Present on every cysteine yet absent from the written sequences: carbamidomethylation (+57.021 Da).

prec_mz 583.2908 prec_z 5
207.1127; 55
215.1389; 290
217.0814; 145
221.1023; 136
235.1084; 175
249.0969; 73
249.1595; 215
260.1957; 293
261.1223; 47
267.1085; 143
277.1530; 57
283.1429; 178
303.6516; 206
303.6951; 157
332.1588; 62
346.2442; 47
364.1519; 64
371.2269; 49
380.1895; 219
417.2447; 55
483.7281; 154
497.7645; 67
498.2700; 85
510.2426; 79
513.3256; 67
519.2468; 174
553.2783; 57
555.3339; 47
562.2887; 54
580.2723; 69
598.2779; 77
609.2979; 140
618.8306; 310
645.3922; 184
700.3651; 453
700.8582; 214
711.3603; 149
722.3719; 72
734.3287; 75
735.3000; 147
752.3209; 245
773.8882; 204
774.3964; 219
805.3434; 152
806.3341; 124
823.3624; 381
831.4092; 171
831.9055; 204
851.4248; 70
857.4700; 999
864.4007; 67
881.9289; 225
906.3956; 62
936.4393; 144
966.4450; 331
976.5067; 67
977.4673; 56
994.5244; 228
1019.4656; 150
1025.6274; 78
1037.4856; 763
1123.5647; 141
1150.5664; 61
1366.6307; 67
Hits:
- TIQEHIEDAITDFYLEHPDQKELK (prob. 99%)
Molecular formula: C130H198N32O44 | Monoisotopic mass: 2911.4240 Da | Precursor error: -2.2 ppm | Cleavages seen: 16 of 23 | From protein: ATP-dependent Clp protease ATP-binding subunit (IGS65_005135, A0AAX1JZI0) | Species: Streptococcus mutans | Measured neutral mass: 2911.418 Da
Explained peaks:
b2	215.1389
int TD	217.0814
int EH-H2O	249.0969
int YL-CO	249.1595
y2	260.1957
int EH	267.1085
int YL	277.1530
int TDF	364.1519
y3-H2O	371.2269
int EHI	380.1895
b8^2+	483.7281
y8^2+	497.7645
b9-H2O^2+	510.2426
b9^2+	519.2468
y9-H2O^2+	553.2783
y9^2+	562.2887
int PDQKE	598.2779
b5	609.2979
y10^2+	618.8306
y5	645.3922
y11^2+	700.3651
int PDQKEL	711.3603
b6	722.3719
y12^2+	773.8882
y12^2+ M+1	774.3964
y13^2+	831.4092
y13^2+ M+1	831.9055
b7	851.4248
y7	857.4700
y14^2+	881.9289
b8	966.4450
y8-H2O	976.5067
y8	994.5244
b9-H2O	1019.4656
b9	1037.4856
y9	1123.5647
b10	1150.5664
b12	1366.6307

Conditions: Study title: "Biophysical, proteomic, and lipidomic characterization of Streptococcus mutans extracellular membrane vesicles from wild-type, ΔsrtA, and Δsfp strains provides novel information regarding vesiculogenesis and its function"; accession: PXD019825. Organism(s): Streptococcus mutans serotype C. Proteins were subjected to digestion with trypsin. What were the spectra measured on? Q Exactive HF.